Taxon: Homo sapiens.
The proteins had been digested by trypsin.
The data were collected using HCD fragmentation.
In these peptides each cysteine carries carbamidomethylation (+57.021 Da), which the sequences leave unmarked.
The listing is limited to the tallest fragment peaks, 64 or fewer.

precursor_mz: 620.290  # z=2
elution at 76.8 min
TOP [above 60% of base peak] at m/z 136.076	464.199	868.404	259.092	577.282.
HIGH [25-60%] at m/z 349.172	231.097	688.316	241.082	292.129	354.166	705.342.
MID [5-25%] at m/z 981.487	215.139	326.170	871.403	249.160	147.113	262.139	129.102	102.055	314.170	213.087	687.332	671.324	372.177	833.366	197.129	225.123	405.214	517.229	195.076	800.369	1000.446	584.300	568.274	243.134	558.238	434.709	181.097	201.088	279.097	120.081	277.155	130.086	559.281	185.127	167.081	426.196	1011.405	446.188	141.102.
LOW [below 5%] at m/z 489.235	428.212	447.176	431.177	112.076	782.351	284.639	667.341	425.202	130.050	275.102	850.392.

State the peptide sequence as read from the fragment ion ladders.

Converting the precursor at m/z 620.290 (2+) to neutral mass gives 1238.565 Da.

y fragments, read from the C-terminus, starting with one water and one proton (19.018):
y1 147.113: +128.095 = K
y2 262.139: +115.026 = D
y3 349.172: +87.033 = S
y4 464.199: +115.027 = maybe D
y5 577.282: +113.083 = L/I
y6 705.342: +128.060 = Q
y7 868.404: +163.062 = Y
y8 981.487: +113.083 = L/I
Between the last y ion and the whole peptide (MH+): 258.09 = maybe E + E

b ions read from the N-terminal end; the starting point is a proton (1.007):
b2 259.092: +258.085 = maybe E + E
b3 372.177: +113.085 = L/I

Result: <258.085>LYQL<115.027>SDK, incomplete where a mass is shown. I and L are not distinguished.

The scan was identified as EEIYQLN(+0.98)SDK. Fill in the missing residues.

- EE: calculated 258.085, observed 258.085
- N(+0.98): calculated 115.027, observed 115.027
Total: 1238.567 Da calculated, 1238.565 Da from the precursor.

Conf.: 99%
Identified fragments:
102.055 → a1
129.102 → y1-H2O
130.086 → y1-NH3
136.076 → Y immonium
147.113 → y1
215.139 → internal EI-CO
225.123 → internal EI-H2O
231.097 → a2
241.082 → b2-H2O
243.134 → internal EI
249.160 → internal IY-CO
259.092 → b2
262.139 → y2
277.155 → internal IY
292.129 → internal YQ
349.172 → y3
354.166 → b3-H2O
372.177 → b3
405.214 → internal IYQ
426.196 → y7-NH3^2
431.177 → internal LN(+0.98)SD
434.709 → y7^2
446.188 → y4-H2O
447.176 → y4-NH3
464.199 → y4
517.229 → b4-H2O
577.282 → y5
687.332 → y6-H2O
688.316 → y6-NH3
705.342 → y6
850.392 → y7-H2O
868.404 → y7
981.487 → y8